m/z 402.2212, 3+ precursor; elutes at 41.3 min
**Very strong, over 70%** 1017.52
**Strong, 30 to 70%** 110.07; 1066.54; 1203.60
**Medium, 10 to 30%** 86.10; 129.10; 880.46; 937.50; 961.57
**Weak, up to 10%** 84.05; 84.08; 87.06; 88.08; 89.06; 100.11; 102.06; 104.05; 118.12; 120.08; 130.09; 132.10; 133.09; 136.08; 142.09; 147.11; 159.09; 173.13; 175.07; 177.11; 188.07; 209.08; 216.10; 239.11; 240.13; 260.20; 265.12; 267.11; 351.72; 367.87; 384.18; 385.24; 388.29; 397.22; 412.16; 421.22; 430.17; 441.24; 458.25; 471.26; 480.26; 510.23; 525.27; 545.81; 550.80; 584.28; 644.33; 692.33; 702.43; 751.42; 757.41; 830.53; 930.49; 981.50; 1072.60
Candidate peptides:
1. NEMKWQKKI	0.99
Modified residues: none; Molecular formula: C54H89N15O14S; Precursor error: -1.4 ppm; Cleavages seen: 7 of 8; From protein: Inositol 1,4,5-trisphosphate-gated calcium channel ITPR2 (ITPR2, Q14571); Residues: 2205-2213; Order taken from the database: W5-Q6
Annotated peaks:
- 84.05: Imm-E-H2O
- 84.08: Imm-K-NH3
- 86.10: Imm-L/I
- 87.06: a1
- 102.06: Imm-E
- 104.05: Imm-M
- 132.10: y1
- 159.09: Imm-W
- 216.10: a2
- 260.20: y2
- 351.72: y5++
- 388.29: y3
- 545.81: y8++
- 702.43: y5
- 830.53: y6
- 961.57: y7
- 1072.60: y8-H2O

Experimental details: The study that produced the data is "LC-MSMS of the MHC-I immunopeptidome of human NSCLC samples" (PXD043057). The sample originates from Homo sapiens. The sample: material: lung tumor tissue; clinical group: non-small cell lung carcinoma; extract: MHC class I immunoprecipitation (W6/32), eluted peptides. Enzyme field: none; sample not digested. Note that the instrument was orbitrap.